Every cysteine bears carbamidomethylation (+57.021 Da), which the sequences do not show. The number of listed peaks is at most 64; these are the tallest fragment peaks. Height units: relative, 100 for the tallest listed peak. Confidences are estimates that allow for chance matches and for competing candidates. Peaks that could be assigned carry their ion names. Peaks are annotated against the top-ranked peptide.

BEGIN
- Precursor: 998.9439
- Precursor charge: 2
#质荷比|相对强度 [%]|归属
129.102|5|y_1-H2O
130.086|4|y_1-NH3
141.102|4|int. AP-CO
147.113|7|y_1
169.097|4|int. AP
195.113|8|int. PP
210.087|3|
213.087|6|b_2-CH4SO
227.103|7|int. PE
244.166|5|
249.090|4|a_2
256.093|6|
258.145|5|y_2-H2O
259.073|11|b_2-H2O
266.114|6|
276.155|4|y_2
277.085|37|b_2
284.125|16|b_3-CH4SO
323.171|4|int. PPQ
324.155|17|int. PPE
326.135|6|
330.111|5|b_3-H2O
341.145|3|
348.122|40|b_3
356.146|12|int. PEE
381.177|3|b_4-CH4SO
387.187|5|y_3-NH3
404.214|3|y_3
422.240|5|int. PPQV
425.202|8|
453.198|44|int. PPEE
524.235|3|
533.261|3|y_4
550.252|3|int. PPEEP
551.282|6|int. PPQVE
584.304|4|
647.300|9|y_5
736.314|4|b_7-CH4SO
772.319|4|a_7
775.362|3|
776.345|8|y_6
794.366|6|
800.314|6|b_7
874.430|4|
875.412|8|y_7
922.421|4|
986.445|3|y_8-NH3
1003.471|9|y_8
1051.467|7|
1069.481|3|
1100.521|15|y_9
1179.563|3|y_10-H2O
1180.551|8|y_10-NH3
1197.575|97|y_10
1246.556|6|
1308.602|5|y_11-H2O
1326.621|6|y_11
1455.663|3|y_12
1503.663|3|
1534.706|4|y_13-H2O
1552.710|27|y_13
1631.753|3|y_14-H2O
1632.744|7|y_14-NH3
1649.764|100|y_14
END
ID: M(ox)EAPPEEPPQVENEQEK - 99%
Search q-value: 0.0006
Protein: SFRICE_003853 (LOC118261866, A0A2H1VC79)
Residues: 103-119
Precursor neutral mass: 1995.873 Da
Stretches of unproven order: M1-E2

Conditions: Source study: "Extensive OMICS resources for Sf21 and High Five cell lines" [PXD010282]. Species listed for the study: Spodoptera frugiperda and Trichoplusia ni. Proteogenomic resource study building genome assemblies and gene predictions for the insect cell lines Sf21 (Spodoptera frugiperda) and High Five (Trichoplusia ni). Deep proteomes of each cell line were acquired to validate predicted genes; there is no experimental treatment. Protease used: trypsin. Where isotope peaks gave a fragment's charge, it was converted to its singly charged m/z.